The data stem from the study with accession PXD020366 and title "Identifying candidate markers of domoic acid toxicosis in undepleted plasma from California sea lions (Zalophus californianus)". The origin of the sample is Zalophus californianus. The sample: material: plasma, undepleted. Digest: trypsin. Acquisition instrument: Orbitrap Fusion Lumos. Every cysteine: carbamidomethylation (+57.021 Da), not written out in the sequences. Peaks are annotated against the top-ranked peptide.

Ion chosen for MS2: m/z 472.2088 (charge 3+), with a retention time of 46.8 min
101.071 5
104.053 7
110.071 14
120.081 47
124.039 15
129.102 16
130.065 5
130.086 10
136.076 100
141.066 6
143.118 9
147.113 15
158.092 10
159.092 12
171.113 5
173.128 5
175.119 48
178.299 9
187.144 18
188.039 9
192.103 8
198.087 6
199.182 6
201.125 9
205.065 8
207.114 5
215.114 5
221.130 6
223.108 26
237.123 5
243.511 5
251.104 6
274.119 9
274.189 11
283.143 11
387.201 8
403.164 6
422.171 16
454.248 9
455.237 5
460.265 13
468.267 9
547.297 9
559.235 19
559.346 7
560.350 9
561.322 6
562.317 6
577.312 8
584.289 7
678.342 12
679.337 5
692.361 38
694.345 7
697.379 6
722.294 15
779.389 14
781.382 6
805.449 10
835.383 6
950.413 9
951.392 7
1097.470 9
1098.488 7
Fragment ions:
Imm-M: 104.053
Imm-H: 110.071
Imm-F: 120.081
y1-H2O: 129.102
y1-NH3: 130.086
Imm-Y: 136.076
a2: 143.118
y1: 147.113
b2: 171.113
y3: 422.171
y4: 559.235
y5: 722.294
y6: 835.383
y7: 950.413
y8: 1097.470
Candidates, best first: {"LGM[Oxidation]FDIYHCDK": "near certain"}
Precursor mass error: -0.8 ppm
Backbone bonds with an ion: 8 of 10
Organism: Zalophus californianus
Residues whose order the peaks leave open: L1-G2, C9-D10